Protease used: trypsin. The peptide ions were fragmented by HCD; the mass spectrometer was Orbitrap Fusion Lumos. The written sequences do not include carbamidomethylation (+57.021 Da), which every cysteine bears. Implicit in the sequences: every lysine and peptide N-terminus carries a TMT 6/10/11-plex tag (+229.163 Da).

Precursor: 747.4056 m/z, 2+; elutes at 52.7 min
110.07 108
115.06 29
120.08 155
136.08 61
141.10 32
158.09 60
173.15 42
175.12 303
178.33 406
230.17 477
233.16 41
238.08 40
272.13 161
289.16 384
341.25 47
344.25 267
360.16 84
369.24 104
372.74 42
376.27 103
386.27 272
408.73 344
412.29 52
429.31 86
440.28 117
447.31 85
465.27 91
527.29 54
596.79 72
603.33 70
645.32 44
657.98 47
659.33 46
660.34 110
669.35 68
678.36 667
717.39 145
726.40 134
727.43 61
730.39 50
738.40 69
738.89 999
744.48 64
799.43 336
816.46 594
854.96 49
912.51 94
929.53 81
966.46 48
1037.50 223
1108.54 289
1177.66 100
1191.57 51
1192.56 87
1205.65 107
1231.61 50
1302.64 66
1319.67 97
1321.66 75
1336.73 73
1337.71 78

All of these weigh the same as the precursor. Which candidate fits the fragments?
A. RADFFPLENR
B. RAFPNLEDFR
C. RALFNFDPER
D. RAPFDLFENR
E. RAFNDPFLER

Answer: D
Ion matches (b and y): 8 for A, 5 for B, 5 for C, 13 for D and 5 for E.

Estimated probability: 99%
Identified fragments: 120.08 = F immonium, 158.09 = y1-NH3, 175.12 = y1, 230.17 = tag ion, 272.13 = y2-NH3, 289.16 = y2, 386.27 = b1, 408.73 = b5++, 429.31 = a2, 440.28 = b2-NH3, 465.27 = b6++, 603.33 = b8++, 660.34 = y5-H2O, 678.36 = y5, 738.40 = precursor-H2O++, 738.89 = precursor-NH3++, 799.43 = b5-NH3, 816.46 = b5, 912.51 = b6-NH3, 929.53 = b6, 1037.50 = y8, 1108.54 = y9, 1177.66 = a8, 1205.65 = b8, 1319.67 = b9